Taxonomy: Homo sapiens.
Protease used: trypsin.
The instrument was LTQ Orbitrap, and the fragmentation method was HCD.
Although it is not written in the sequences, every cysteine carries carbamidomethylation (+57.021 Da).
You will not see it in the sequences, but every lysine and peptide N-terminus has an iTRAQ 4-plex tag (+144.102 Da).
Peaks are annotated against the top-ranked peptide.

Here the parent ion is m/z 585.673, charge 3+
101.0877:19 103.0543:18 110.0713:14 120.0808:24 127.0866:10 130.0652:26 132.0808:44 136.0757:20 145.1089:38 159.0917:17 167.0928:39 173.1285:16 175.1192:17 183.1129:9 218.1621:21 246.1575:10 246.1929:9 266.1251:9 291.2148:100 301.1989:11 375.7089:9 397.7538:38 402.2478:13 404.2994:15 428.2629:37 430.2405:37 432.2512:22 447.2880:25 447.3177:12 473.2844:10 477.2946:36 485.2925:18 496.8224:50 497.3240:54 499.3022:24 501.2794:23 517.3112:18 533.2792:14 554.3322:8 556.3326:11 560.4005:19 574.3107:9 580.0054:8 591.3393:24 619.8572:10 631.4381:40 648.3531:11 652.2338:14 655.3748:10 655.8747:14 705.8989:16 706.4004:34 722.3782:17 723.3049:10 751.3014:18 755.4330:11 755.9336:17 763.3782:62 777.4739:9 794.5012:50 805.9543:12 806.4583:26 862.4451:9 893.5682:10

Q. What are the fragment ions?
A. [(175.1192, "y1"), (447.3177, "y2"), (560.4005, "y3"), (631.4381, "y4"), (794.5012, "y5"), (397.7538, "y5++"), (893.5682, "y6"), (447.2880, "y6++"), (496.8224, "y7++"), (554.3322, "y8++"), (619.8572, "y9++"), (655.3748, "y10++"), (705.8989, "y11++"), (755.4330, "y12++"), (246.1575, "b1"), (517.3112, "b4"), (648.3531, "b5"), (763.3782, "b6"), (862.4451, "b7"), (777.4739, "y5-NH3"), (428.2629, "b3-H2O"), (499.3022, "b4-H2O"), (218.1621, "a1"), (136.0757, "imm. Y"), (145.1089, "tag ion"), (497.3240, "y7++ 13C"), (655.8747, "y10++ 13C"), (755.9336, "y12++ 13C")]

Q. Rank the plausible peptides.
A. TVTAMDVVYALKR
Conf.: 99%
Lower-ranked matches: none found

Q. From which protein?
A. Histone H4 (H4C1, P62805), residues 81 to 93.

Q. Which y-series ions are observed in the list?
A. y1, y2, y3, y4, y5, y6, y7, y8, y9, y10, y11 and y12.